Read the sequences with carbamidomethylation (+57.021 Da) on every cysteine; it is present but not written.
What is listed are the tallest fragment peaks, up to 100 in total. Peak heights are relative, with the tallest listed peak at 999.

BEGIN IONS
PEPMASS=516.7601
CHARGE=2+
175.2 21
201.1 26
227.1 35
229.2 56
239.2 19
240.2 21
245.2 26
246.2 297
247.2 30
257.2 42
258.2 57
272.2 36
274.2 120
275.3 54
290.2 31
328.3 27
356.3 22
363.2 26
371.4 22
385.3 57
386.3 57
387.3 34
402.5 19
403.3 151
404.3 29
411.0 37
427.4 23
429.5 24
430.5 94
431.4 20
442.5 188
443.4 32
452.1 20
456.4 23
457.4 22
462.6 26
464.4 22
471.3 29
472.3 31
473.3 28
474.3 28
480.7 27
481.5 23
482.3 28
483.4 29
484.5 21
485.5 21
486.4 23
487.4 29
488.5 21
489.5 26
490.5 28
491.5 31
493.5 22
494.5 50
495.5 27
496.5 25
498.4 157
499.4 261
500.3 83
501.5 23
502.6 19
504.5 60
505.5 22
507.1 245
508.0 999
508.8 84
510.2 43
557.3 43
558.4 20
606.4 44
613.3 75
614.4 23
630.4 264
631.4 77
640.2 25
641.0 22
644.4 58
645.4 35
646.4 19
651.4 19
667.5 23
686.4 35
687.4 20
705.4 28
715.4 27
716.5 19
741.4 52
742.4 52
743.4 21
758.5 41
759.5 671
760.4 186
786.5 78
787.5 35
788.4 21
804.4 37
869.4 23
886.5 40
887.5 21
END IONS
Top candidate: CIENLQQK [confident, 99%]
Mods: only the fixed ones; Molecular formula: C42H73N13O15S; Theoretical neutral mass: 1031.5070 Da; Error: -1.3 ppm; Explained intensity: 48%; Cleavages seen: 3 of 7; Observed mass: 1031.506 Da; Stretches of unproven order: C1-I2, E3-Q6
Peak assignments:
y2 275.3
y6 759.5
b2 274.2
b6 758.5
b7 886.5
y2-NH3 258.2
y4-H2O 498.4
y6-NH3 742.4
b7-NH3 869.4
a2 246.2
y3 or b3 403.3
y5 or b5 630.4
precursor-H2O^2 508.0
y6-NH3+i 743.4
y6+i 760.4
b7+i 887.5

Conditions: The material is from Magallana gigas. Digestion enzyme: trypsin. Fragment tolerance: 0.5 m/z.